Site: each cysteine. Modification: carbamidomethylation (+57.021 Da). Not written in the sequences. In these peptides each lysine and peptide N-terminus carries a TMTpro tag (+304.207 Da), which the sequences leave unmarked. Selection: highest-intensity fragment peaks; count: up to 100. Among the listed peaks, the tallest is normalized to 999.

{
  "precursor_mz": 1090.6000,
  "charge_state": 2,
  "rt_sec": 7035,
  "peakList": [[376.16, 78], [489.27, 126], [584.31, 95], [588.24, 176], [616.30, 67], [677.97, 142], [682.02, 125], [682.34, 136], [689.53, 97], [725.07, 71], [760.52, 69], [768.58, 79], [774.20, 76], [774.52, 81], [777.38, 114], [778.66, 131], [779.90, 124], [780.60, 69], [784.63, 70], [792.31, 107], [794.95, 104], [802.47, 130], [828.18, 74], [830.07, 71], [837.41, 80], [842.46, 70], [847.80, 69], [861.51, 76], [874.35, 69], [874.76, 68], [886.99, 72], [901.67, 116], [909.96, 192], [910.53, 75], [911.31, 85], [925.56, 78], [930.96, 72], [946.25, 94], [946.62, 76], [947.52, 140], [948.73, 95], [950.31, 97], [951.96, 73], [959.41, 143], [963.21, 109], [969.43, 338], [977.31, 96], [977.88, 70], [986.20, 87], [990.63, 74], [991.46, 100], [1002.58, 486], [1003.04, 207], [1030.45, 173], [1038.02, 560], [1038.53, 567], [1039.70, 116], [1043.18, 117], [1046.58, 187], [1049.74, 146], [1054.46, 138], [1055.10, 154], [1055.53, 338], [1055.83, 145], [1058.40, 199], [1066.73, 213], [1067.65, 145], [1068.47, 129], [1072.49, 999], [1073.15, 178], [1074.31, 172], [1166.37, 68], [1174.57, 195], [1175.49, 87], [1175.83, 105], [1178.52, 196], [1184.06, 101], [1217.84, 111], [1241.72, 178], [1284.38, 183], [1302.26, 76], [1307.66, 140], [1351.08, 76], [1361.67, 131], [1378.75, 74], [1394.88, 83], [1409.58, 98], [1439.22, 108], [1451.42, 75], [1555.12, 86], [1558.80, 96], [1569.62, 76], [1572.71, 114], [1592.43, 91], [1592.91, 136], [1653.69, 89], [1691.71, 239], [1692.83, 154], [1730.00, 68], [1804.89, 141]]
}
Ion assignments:
mz,ion
1178.52,y_11+
1307.66,y_12+ +E
1378.75,y_13+ +A
1592.91,y_15+ +TL
1691.71,y_16+ +V
1804.89,y_17+ +I
376.16,b_1+ +A
489.27,b_2+ +I
588.24,b_3+ +V
689.53,b_4+ +T
802.47,b_5+ +L
1002.58,b_7+ +AE
1174.57,b_9+ +GD
1558.80,b_12+ +RID
1038.53,b_17++
784.63,b_5-H2O+
774.52,a_5+
1175.49,b_9+ 13C
1692.83,y_16+ 13C
Assignment: AIVTLAEGDRIDIFGQAS (very high, 99%)
Modifications: only the fixed ones
Chemical formula: C90[13C]7H159N23[15N]2O31
Bond coverage: 10 of 17
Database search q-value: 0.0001
Species: Streptomyces formicae
Precursor neutral mass: 2179.185 Da

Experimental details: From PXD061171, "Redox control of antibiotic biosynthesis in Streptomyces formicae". Sample source (organism): Streptomyces formicae. The sample: material: whole-cell biomass; medium: SFM agar; time: 5 days growth. Enzymatic digestion was performed using trypsin. Spectra were recorded on Orbitrap Eclipse using CID fragmentation. The fragment scans are low resolution (about ±0.5 m/z).